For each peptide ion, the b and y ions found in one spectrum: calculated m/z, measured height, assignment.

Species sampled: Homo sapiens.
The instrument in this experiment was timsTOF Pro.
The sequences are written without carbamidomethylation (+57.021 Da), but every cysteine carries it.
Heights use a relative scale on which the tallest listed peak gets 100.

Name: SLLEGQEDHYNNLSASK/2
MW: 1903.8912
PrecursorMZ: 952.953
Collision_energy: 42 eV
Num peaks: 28
201.123 27 b2
234.145 66 y2
305.182 74 y3
314.207 48 b3
392.214 49 y4
443.250 68 b4
500.271 39 b5
505.298 61 y5
619.341 68 y6
628.330 47 b6
733.384 38 y7
757.373 59 b7
872.400 51 b8
896.447 38 y8
1009.458 72 b9
1033.506 57 y9
1148.533 100 y10
1172.522 38 b10
1277.576 40 y11
1286.565 32 b11
1400.608 52 b12
1405.634 65 y12
1462.656 55 y13
1513.692 40 b13
1591.698 15 y14
1600.724 38 b14
1671.761 27 b15
1704.782 32 y15

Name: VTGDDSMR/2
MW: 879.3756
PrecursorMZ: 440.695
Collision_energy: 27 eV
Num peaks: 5
393.191 100 y3
508.218 16 y4
623.245 14 y5
680.267 98 y6
781.315 95 y7

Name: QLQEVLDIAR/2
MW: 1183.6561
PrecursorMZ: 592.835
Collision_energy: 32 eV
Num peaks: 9
242.150 51 b2
359.240 49 y3
370.208 18 b3
474.267 48 y4
499.251 27 b4
587.351 100 y5
686.420 81 y6
815.462 92 y7
943.521 61 y8

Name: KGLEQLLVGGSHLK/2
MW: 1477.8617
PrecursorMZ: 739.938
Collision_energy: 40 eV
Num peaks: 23
260.197 58 y2
299.208 42 b3
397.256 40 y3
428.250 48 b4
484.288 17 y4
541.309 13 y5
556.309 38 b5
598.331 66 y6
669.393 55 b6
697.399 45 y7
782.477 48 b7
810.483 100 y8
881.545 69 b8
923.567 48 y9
938.567 16 b9
995.588 15 b10
1051.626 58 y10
1082.620 45 b11
1180.668 9 y11
1219.679 8 b12
1293.753 15 y12
1332.763 28 b13
1350.774 10 y13